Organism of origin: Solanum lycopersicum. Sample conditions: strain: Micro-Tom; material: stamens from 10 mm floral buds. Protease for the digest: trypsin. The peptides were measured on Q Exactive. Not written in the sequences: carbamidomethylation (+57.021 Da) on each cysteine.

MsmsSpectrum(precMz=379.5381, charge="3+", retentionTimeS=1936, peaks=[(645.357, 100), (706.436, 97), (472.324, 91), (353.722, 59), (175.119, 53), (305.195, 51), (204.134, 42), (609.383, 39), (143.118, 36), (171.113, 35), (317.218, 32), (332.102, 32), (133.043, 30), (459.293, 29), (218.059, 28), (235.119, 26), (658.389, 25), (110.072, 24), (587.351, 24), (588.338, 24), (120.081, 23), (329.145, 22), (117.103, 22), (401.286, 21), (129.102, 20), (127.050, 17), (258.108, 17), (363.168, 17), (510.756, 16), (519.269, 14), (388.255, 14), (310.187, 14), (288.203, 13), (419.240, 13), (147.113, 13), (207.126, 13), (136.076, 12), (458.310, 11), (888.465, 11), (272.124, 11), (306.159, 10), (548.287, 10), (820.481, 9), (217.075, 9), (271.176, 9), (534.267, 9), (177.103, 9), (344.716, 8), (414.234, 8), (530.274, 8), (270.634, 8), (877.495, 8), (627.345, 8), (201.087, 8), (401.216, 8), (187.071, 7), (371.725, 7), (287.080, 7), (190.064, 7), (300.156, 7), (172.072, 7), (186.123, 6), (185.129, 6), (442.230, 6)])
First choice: VCGNPHAIIR
Estimated probability: 0.99
PTMs: only the fixed ones
Formula: C48H81N17O13S
Theoretical neutral mass: 1135.5920 Da
Precursor mass error: +0.4 ppm
Matched intensity: 42%
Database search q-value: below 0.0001
Species: Solanum lycopersicum
Measured neutral mass: 1135.592 Da
Order not shown by the fragments: none
Fragment ions:
imm H: 110.07
imm C(cam): 133.04
y1: 175.12
y2-NH3: 271.18
y2: 288.20
y5++: 305.20
internal-CGN: 332.10
y6++: 353.72
y3: 401.29
internal-PHAI: 419.24
y4: 472.32
y9-NH3++: 510.76
y9++: 519.27
y5: 609.38
y6: 706.44
y7: 820.48
y8: 877.50